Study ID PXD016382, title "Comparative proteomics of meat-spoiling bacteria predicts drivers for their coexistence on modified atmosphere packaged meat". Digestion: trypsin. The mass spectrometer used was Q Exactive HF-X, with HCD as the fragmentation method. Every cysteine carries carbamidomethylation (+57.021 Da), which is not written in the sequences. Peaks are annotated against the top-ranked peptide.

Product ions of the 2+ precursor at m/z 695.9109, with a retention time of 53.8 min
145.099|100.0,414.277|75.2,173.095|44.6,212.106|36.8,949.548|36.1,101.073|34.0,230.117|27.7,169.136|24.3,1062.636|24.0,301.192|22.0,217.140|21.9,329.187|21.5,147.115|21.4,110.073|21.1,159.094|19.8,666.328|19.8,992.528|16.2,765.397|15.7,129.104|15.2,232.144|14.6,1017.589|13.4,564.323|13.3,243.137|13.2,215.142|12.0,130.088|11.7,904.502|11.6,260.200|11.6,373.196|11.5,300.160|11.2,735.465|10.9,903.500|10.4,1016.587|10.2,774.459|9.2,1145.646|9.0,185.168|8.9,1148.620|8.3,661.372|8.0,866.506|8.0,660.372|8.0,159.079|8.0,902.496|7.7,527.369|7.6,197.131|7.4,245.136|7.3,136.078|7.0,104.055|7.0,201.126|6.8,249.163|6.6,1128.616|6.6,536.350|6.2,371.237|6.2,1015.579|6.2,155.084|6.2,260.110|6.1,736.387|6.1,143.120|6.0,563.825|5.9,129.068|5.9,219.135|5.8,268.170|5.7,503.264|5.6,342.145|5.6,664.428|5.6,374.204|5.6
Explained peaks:
* 147.115 = y1 +K
* 260.200 = y2 +L
* 536.350 = y4 +YL
* 949.548 = y8
* 1062.636 = y9 +I
* 159.079 = b2 +AS
* 230.117 = b3 +A
* 329.187 = b4 +V
* 129.104 = y1-H2O
* 130.088 = y1-NH3
* 212.106 = b3-H2O
* 301.192 = a4
* 371.237 = SAVI internal
* 101.073 = Imm-Q
* 136.078 = Imm-Y
Peptide call: ASAVIGQDIYLLK [99%]
Calculated monoisotopic mass: 1389.7868 Da | Precursor mass error: +14.7 ppm | Share of listed intensity explained: 30% | Bond coverage: 7 of 12 | Protein's organism: Carnobacterium divergens | Residues whose order the peaks leave open: A1-S2, G6-I9, Y10-L11
Likely also present: LEGVNLVYVGDGR, charge 2, m/z 695.88; its peaks: y2 232.144, b2 243.137, b3 300.160, y5 503.264, y6 666.328, y7 765.397, y9 992.528, y11 1148.620